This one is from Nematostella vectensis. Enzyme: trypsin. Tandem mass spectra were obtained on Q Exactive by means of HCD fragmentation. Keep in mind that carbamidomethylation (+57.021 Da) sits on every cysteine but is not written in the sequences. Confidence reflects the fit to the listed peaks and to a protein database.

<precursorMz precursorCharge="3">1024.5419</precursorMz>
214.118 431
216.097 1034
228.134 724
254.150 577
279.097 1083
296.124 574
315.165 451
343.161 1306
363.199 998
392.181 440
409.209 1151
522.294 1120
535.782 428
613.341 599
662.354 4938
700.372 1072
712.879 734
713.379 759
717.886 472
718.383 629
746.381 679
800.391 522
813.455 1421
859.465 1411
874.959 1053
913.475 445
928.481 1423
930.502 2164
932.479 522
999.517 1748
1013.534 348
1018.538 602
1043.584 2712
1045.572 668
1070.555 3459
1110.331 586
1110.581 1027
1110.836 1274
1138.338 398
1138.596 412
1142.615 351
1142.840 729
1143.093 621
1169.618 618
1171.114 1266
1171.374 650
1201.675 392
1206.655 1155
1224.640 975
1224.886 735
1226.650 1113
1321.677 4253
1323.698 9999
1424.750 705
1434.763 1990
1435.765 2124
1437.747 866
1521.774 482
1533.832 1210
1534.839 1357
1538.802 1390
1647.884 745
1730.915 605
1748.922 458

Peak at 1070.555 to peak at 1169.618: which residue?
Observed difference: 99.063. Matching residue: valine (V). Residue mass: 99.068.

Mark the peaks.
| m/z | ion |
|---|---|
| 363.199 | y3 +STR |
| 613.341 | y5 +HI |
| 700.372 | y6 +S |
| 813.455 | y7 +L |
| 928.481 | y8 +D |
| 999.517 | y9 +A |
| 1070.555 | y10 +A |
| 535.782 | y10++ |
| 1169.618 | y11 +V |
| 1226.650 | y12 +G |
| 1323.698 | y13 +P |
| 662.354 | y13++ |
| 1424.750 | y14 +T |
| 712.879 | y14++ |
| 1538.802 | y15 +N |
| 296.124 | b3 +[Gln->pyro-Glu]-QSP |
| 409.209 | b4 +L |
| 522.294 | b5 +I |
| 746.381 | b7 +SH |
| 859.465 | b8 +L |
| 930.502 | b9 +A |
| 1043.584 | b10 +L |
| 1206.655 | b11 +Y |
| 1321.677 | b12 +D |
| 1434.763 | b13 +I |
| 717.886 | b13++ |
| 1533.832 | b14 +V |
| 1647.884 | b15 +N |
| 1748.922 | b16 +T |
| 874.959 | b16++ |
| 1521.774 | y15-NH3 |
| 279.097 | b3-NH3 |
| 392.181 | b4-NH3 |
| 913.475 | b9-NH3 |
| 1730.915 | b16-H2O |
| 718.383 | a7 |
| 1018.538 | p-H2O+++ |
| 214.118 | int(VN) |
| 216.097 | int(NT) |
| 228.134 | int(GVA) |
| 254.150 | int(PGV) |
| 315.165 | int(VNT) |
| 713.379 | y14++ 13C |
| 1435.765 | b13 13C |
| 1534.839 | b14 13C |

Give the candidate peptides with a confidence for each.
[Gln->pyro-Glu]-QSPLISHLALYDIVNTPGVAADLSHISTR
Est. probability: 99%
Next best: -

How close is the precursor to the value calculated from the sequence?
From the calculated m/z, 1024.5435, an error of -1.6 ppm follows.